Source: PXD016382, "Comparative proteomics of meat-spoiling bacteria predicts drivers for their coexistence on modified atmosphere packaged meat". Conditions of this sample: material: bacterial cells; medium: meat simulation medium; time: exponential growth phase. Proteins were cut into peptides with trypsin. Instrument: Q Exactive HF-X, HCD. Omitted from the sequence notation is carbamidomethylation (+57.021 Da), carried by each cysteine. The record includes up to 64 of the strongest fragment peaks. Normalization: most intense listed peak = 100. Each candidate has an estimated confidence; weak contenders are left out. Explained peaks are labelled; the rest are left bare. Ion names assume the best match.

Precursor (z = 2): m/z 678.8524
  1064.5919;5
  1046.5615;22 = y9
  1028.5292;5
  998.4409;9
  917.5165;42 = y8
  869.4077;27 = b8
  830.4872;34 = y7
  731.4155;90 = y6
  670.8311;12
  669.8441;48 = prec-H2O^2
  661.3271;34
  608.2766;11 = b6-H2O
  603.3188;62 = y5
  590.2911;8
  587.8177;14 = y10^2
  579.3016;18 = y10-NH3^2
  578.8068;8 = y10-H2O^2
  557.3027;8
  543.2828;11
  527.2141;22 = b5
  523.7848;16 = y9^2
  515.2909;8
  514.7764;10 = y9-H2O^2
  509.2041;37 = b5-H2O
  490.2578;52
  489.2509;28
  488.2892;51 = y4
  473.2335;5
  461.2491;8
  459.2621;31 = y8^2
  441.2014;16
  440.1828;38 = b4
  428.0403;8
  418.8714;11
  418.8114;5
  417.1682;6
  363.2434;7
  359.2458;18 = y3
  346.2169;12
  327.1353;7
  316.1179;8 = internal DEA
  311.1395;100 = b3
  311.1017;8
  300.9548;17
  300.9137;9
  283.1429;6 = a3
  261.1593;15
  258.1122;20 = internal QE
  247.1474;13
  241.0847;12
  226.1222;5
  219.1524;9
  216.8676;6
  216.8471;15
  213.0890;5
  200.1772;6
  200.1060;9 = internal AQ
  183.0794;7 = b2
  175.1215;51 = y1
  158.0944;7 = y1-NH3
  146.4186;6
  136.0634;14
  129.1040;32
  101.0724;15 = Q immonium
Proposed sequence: [Gln->pyro-Glu]-QAQESVKDEAIR (99%)
Modified residues: cyclisation to pyroglutamate on the N-terminus
Molecular formula: C56H93N17O22
Calculated monoisotopic mass: 1355.6681 Da
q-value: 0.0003
Source protein: Small ribosomal subunit protein uS2 (rpsB, A0A1D2K665)
Residues: 75-86
Measured neutral mass: 1355.690 Da